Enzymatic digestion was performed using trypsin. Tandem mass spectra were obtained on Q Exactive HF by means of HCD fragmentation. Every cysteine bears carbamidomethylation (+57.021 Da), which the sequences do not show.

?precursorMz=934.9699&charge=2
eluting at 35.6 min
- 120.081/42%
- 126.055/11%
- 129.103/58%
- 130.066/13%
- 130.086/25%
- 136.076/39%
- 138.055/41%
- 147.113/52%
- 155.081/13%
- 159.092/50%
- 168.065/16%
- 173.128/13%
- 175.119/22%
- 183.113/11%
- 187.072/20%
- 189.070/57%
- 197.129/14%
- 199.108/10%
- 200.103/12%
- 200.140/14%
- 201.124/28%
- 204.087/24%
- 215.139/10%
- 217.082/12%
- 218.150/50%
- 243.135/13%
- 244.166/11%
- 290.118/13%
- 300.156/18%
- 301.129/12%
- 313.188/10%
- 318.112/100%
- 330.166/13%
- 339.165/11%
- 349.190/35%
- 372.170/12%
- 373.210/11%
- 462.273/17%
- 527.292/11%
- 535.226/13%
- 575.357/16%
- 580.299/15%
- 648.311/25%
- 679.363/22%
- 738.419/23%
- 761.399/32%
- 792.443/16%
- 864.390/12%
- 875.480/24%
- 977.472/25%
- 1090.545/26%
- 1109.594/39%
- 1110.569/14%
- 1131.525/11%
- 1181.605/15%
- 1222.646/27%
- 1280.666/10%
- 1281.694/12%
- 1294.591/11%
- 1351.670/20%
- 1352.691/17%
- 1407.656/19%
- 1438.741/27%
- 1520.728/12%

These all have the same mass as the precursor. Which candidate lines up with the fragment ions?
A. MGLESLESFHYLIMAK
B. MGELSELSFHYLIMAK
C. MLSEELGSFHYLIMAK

B; MGELSELSFHYLIMAK.

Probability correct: 0.99
Matched peaks: y_1 +K = 147.11, y_2 +A = 218.15, y_3 +M = 349.19, y_4 +I = 462.27, y_5 +L = 575.36, y_6 +Y = 738.42, y_7 +H = 875.48, y_9 +SF = 1109.59, y_10 +L = 1222.65, y_12 +SE = 1438.74, b_2 +MG = 189.07, b_3 +E = 318.11, b_10 = 1131.53, b_11 +Y = 1294.59, b_12 +L = 1407.66, b_13 +I = 1520.73, y_1-H2O = 129.10, y_1-NH3 = 130.09, y_2-H2O = 200.14, y_2-NH3 = 201.12, a_3 = 290.12, internal-GE = 187.07, internal-EL-CO = 215.14, internal-SE = 217.08, internal-EL = 243.14, internal-GEL = 300.16, internal-HY = 301.13, internal-ELS = 330.17, internal-SFHY = 535.23, immonium F = 120.08, immonium Y = 136.08